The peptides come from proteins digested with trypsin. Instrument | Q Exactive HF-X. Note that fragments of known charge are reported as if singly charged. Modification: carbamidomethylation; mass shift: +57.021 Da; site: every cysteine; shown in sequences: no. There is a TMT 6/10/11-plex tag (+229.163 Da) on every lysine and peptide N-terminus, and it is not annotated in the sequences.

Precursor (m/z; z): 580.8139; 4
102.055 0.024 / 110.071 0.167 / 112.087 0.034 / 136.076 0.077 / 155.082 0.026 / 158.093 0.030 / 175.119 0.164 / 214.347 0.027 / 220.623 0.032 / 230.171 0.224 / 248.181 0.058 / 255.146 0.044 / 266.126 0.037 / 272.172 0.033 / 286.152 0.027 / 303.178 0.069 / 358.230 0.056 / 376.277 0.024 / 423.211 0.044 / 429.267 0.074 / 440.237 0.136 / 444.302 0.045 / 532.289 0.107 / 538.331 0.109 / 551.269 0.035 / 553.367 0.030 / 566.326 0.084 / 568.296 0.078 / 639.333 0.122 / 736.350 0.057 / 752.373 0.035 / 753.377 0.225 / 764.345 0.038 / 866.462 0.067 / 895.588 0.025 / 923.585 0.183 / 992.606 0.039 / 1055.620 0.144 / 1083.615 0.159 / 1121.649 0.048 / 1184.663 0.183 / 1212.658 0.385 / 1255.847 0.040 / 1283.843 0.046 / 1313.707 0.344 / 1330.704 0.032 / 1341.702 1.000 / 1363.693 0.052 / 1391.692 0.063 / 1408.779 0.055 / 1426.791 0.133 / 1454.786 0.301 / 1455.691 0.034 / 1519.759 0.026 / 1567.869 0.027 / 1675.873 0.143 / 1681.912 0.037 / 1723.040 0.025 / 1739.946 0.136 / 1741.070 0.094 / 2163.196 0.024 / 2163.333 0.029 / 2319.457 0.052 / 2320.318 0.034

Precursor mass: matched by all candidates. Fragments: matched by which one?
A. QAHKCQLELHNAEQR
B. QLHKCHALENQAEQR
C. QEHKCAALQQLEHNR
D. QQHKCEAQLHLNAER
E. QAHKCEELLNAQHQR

QAHKCEELLNAQHQR, choice E. Looking at matched b and y ions, we get 7 for A, 3 for B, 3 for C, 2 for D and 18 for E.

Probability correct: 0.99
Ion assignments:
102.055,Imm-E
110.071,Imm-H
112.087,Imm-R-NH3
158.093,y1-NH3
175.119,y1
220.623,y3++
230.171,intact tag
266.126,QH internal
286.152,y2-NH3
303.178,y2
358.230,b1
423.211,y3-NH3
429.267,b2
440.237,y3
538.331,a3
551.269,y4-NH3
566.326,b3
568.296,y4
639.333,y5
736.350,y6-NH3
753.377,y6
866.462,y7
895.588,a4
923.585,b4
1055.620,a5
1083.615,b5
1184.663,a6
1212.658,b6
1313.707,a7
1341.702,b7
1426.791,a8
1454.786,b8
1567.869,b9
1681.912,b10